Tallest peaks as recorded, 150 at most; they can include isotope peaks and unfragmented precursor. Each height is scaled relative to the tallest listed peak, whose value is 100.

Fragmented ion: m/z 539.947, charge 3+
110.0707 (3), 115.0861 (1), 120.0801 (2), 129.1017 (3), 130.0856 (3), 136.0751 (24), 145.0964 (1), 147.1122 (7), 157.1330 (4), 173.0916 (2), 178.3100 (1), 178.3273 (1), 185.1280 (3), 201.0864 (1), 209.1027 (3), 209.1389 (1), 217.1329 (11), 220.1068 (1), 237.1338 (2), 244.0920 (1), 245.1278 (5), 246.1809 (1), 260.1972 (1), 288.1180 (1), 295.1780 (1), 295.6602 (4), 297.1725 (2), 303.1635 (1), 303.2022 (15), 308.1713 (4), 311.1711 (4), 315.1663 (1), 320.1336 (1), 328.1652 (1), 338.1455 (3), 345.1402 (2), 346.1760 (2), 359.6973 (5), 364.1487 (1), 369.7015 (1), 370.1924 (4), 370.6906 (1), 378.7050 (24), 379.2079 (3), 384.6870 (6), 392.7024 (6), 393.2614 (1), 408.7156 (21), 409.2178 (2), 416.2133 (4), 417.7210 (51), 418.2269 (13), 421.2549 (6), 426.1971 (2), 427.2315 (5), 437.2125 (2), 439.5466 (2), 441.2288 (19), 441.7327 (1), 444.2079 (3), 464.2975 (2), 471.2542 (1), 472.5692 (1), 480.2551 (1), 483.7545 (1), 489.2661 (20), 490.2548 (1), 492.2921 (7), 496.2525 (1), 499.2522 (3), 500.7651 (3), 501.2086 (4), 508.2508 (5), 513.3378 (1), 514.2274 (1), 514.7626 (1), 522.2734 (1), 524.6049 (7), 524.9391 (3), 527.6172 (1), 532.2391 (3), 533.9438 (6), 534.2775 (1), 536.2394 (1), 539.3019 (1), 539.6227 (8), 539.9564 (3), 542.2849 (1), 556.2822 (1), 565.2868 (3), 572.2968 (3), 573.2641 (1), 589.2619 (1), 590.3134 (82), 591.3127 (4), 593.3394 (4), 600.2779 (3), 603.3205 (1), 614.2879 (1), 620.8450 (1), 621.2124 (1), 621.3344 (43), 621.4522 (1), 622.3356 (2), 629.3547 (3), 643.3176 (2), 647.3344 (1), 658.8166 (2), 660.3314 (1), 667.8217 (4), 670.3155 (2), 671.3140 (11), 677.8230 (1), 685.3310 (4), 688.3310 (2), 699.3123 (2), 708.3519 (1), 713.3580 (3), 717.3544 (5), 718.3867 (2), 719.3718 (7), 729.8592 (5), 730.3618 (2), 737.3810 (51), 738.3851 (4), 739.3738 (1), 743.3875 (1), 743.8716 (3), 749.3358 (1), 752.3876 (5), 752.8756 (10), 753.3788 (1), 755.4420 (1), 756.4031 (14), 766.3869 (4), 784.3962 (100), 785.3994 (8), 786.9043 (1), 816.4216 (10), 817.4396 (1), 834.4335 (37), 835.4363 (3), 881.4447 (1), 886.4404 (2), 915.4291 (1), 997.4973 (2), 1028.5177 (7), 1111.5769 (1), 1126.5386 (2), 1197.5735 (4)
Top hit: LAVHAEYPFTADGVK
Est. probability: 99%
Mods: none
Monoisotopic mass: 1616.8199 Da
Bond coverage: 13 of 14
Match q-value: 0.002
Order not shown by the fragments: A11-D12
Interpreted peaks: y1 at 147.1122 | y2 at 246.1809 | y3 at 303.2022 | y5 at 489.2661 | y6 at 590.3134 | y6^2+ at 295.6602 | y7 at 737.3810 | y8 at 834.4335 | y8^2+ at 417.7210 | y9 at 997.4973 | y9^2+ at 499.2522 | y10 at 1126.5386 | y11 at 1197.5735 | y12^2+ at 667.8217 | y13^2+ at 717.3544 | y14^2+ at 752.8756 | b2 at 185.1280 | b4 at 421.2549 | b5 at 492.2921 | b6 at 621.3344 | b6^2+ at 311.1711 | b7 at 784.3962 | b7^2+ at 392.7024 | b8 at 881.4447 | b8^2+ at 441.2288 | b9 at 1028.5177 | b9^2+ at 514.7626 | b10^2+ at 565.2868 | y1-H2O at 129.1017 | y1-NH3 at 130.0856 | y5-H2O at 471.2542 | y6-H2O at 572.2968 | y7-H2O at 719.3718 | y8-H2O at 816.4216 | y8-H2O^2+ at 408.7156 | y12-H2O^2+ at 658.8166 | y13-H2O^2+ at 708.3519 | y14-H2O^2+ at 743.8716 | b6-H2O at 603.3205 | b7-H2O at 766.3869 | b10-H2O^2+ at 556.2822 | b13-H2O^2+ at 677.8230 | a2 at 157.1330 | a4 at 393.2614 | a5 at 464.2975 | a6 at 593.3394 | a7 at 756.4031 | prec-H2O^3+ at 533.9438 | TA-CO internal at 145.0964 | TA internal at 173.0916 | AE internal at 201.0864 | HA internal at 209.1027 | VH-CO internal at 209.1389 | PF-CO internal at 217.1329 | VH internal at 237.1338 | ADG internal at 244.0920 | PF internal at 245.1278 | TAD internal at 288.1180 | AVH internal at 308.1713 | HAE-H2O internal at 320.1336 | PFT-H2O internal at 328.1652 | HAE internal at 338.1455 | TADG internal at 345.1402 | PFT internal at 346.1760 | AEY internal at 364.1487 | AVHA internal at 379.2079 | VHAE internal at 437.2125 | HAEY internal at 501.2086 | PFTAD internal at 532.2391 | PFTADG internal at 589.2619 | immonium H at 110.0707 | immonium F at 120.0801 | immonium Y at 136.0751 | y8-H2O^2+ isotope at 409.2178 | y8^2+ isotope at 418.2269 | b8^2+ isotope at 441.7327 | prec-H2O^3+ isotope at 534.2775 | y6 isotope at 591.3127 | b6 isotope at 622.3356 | y7 isotope at 738.3851 | y14^2+ isotope at 753.3788 | b7 isotope at 785.3994 | y8 isotope at 835.4363

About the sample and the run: Species in the dataset: Yarrowia lipolytica and Rhodotorula toruloides. The study tests whether lipid accumulation in nitrogen- or phosphorus-limited oleaginous yeasts comes from higher lipid biosynthetic flux or from less dilution by growth, using 13C-glucose tracing and quantitative proteomics in Rhodotorula toruloides and Yarrowia lipolytica. These runs are label-free, absolute-quantification proteomics of R. toruloides lysate spiked with the UPS2 standard and fractionated by reverse-phase HPLC. Sample conditions: strain: IFO0880; material: cells; method: label-free data-dependent acquisition, Orbitrap Fusion Lumos. The digest was prepared with trypsin. Fragmentation type: HCD.